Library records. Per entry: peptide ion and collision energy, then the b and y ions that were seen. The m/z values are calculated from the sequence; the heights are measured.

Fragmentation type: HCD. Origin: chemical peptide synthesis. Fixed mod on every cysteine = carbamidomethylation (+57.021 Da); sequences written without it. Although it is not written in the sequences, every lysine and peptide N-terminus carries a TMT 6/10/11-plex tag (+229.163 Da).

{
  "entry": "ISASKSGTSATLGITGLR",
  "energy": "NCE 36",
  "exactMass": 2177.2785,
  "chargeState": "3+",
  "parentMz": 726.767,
  "mz": [175.119, 288.203, 343.254, 345.224, 365.235, 430.286, 446.272, 473.310, 501.323, 516.826, 545.337, 559.356, 588.355, 595.861, 616.378, 639.377, 674.895, 725.419, 729.462, 781.961, 795.972, 810.472, 830.509, 839.488, 867.014, 875.007, 901.547, 917.538, 918.523, 946.049, 988.579, 1002.591, 1089.626, 1146.648, 1233.680],
  "int": [580, 40, 480, 60, 20, 120, 100, 210, 110, 120, 140, 50, 80, 190, 190, 210, 270, 420, 110, 220, 110, 900, 150, 190, 220, 180, 150, 140, 1000, 150, 250, 350, 100, 160, 270],
  "label": ["y1", "y2", "b1", "y3", "y7++", "b2", "y4", "b5++", "b3", "b6++", "b7++", "y5", "b4", "b8++", "y6", "b9++", "b10++", "b11++", "y7", "b12++", "y14++", "b13++", "y8", "y15++", "b14++", "y16++", "y9", "b15++", "y17++", "b16++", "y10", "b17++", "y11", "y12", "y13"]
}

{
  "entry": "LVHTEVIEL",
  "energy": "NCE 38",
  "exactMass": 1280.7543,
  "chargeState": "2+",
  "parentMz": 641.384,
  "mz": [132.102, 261.145, 340.718, 343.254, 405.240, 442.323, 454.774, 511.316, 579.382, 680.429, 809.472, 908.540],
  "int": [20, 10, 240, 50, 1000, 160, 330, 20, 120, 30, 110, 50],
  "label": ["y1", "y2", "b4++", "b1", "b5++", "b2", "b6++", "b7++", "b3", "b4", "b5", "b6"]
}

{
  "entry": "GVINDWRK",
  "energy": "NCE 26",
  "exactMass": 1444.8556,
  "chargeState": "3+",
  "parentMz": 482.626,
  "mz": [359.732, 376.276, 386.260, 499.344, 613.387, 728.414],
  "int": [1000, 30, 20, 10, 10, 450],
  "label": ["y3++", "y1", "b2", "b3", "b4", "b5"]
}

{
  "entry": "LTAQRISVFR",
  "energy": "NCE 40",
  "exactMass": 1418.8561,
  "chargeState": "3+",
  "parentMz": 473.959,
  "mz": [175.119, 322.187, 343.254, 389.240, 400.253, 421.256, 444.302, 453.269, 456.795, 488.788, 500.311, 508.288, 515.339, 539.312, 549.845, 621.372, 623.379, 643.398, 777.473, 999.615, 1077.616, 1098.683],
  "int": [1000, 240, 430, 50, 300, 180, 670, 40, 60, 70, 460, 970, 550, 210, 190, 600, 180, 260, 10, 40, 10, 10],
  "label": ["y1", "y2", "b1", "y6++", "b5++", "y3", "b2", "y7++", "b6++", "y8++", "b7++", "y4", "b3", "y9++", "b8++", "y5", "b9++", "b4", "y6", "b7", "y9", "b8"]
}

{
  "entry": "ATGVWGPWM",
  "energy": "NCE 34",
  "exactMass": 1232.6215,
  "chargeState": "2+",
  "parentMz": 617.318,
  "mz": [150.058, 301.207, 336.138, 402.255, 433.190, 459.276, 490.212, 558.345, 744.424, 801.446, 898.498, 1084.578],
  "int": [50, 50, 120, 30, 220, 210, 60, 720, 330, 1000, 20, 40],
  "label": ["y1", "b1", "y2", "b2", "y3", "b3", "y4", "b4", "b5", "b6", "b7", "b8"]
}

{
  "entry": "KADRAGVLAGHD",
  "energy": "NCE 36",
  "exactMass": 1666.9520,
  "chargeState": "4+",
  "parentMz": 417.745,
  "mz": [134.045, 271.104, 294.218, 310.536, 328.125, 329.736, 353.222, 386.245, 387.250, 399.162, 423.940, 447.619, 466.626, 512.246, 529.330, 578.864, 635.406, 670.924, 699.435],
  "int": [30, 130, 20, 40, 50, 20, 50, 120, 100, 50, 270, 410, 1000, 40, 40, 140, 120, 20, 30],
  "label": ["y1", "y2", "b1++", "b4+++", "y3", "b2++", "b6+++", "b7+++", "b3++", "y4", "b8+++", "b9+++", "b10+++", "y5", "b6++", "b7++", "b8++", "b9++", "b10++"]
}

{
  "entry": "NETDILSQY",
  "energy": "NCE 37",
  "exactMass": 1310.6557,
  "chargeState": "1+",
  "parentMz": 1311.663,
  "mz": [344.213, 473.256, 574.303, 689.330, 802.414, 915.498, 1002.531],
  "int": [90, 110, 50, 1000, 190, 90, 30],
  "label": ["b1", "b2", "b3", "b4", "b5", "b6", "b7"]
}